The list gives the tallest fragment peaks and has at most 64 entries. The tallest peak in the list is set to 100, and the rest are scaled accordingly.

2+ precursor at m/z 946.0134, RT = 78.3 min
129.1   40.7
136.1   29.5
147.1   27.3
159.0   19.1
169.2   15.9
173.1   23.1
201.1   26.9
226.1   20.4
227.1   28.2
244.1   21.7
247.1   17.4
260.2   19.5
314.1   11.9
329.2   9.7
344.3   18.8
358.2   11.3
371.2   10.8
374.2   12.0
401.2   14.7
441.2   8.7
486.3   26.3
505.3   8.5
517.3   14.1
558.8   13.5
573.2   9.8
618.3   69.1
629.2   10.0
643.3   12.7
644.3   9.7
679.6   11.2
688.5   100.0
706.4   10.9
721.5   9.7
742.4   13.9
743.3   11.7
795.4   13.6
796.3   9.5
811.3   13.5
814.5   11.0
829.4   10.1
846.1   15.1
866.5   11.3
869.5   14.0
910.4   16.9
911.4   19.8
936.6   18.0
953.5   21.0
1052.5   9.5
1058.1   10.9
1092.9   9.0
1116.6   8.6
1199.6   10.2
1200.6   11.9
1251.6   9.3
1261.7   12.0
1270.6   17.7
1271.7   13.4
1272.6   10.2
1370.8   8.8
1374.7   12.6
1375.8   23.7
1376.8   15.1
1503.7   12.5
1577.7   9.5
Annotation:
| m/z | ion |
|---|---|
| 147.1 | y1 +K |
| 260.2 | y2 +L |
| 517.3 | y4 +EQ |
| 1375.8 | y11 |
| 688.5 | y11++ |
| 1577.7 | y13 +SD |
| 846.1 | y14++ +L |
| 201.1 | b2 +SL |
| 314.1 | b3 +L |
| 401.2 | b4 +S |
| 1261.7 | b11 |
| 1374.7 | b12 +I |
| 1503.7 | b13 +E |
| 129.1 | y1-H2O |
| 371.2 | y3-NH3 |
| 173.1 | a2 |
| 136.1 | Y immonium |
| 1376.8 | y11 isotope |
Candidate sequences:
1. SLLSDPSYRELIEQLK [99%]
Modified residues: none
Molecular formula: C84H139N21O28
Calculated monoisotopic mass: 1890.0098 Da
Share of listed intensity explained: 38%
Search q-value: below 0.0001

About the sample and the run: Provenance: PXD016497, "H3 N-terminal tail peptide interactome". Source organism: Xenopus laevis. Sample details: material: egg extract; extract: biotinylated H3.3 N-terminal tail peptide pull-down, streptavidin beads. The proteins had been digested by trypsin. The instrument in this experiment was Orbitrap Fusion; ions were fragmented by HCD. Fragments were measured at unit resolution, so match them within 0.5 m/z.